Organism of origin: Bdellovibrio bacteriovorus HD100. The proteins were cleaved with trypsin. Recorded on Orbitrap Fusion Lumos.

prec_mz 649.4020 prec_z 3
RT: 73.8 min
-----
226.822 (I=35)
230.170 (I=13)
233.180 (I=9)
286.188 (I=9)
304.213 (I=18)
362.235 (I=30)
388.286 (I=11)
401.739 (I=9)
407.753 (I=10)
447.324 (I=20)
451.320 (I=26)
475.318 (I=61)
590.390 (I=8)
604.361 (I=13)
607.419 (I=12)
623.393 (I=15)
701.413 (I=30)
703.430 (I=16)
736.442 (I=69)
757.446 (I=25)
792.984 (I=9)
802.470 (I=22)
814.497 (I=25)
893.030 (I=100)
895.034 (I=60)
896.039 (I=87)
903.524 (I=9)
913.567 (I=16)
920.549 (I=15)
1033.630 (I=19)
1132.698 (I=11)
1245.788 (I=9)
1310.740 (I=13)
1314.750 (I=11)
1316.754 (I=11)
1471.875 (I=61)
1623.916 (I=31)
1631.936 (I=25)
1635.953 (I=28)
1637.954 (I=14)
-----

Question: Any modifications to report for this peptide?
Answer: Yes. The peptide carries the following: a TMTpro tag on the N-terminus and a TMTpro tag on K12.

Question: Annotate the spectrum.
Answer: y1 +K[TMTpro] (451.320), y2 +R (607.419), y2(2+) (304.213), y5 +TPD (920.549), y6 +L (1033.630), y7 +V (1132.698), y8 +L (1245.788), y8(2+) (623.393), y10 +PE (1471.875), y10(2+) (736.442), y11(2+) +I (792.984), b1 +[TMTpro]-G (362.235), b2 +I (475.318), b4 +PE (701.413), b5 +L (814.497), b6 +V (913.567), y2-17 (590.390), y4-17 (802.470), y4-17(2+) (401.739), y5-17 (903.524), a2 (447.324)

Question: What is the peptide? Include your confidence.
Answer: [TMTpro]-GIPELVLTPDRK[TMTpro] (99%)

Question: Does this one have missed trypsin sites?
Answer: Missed cleavages: 1; C-terminal to R11.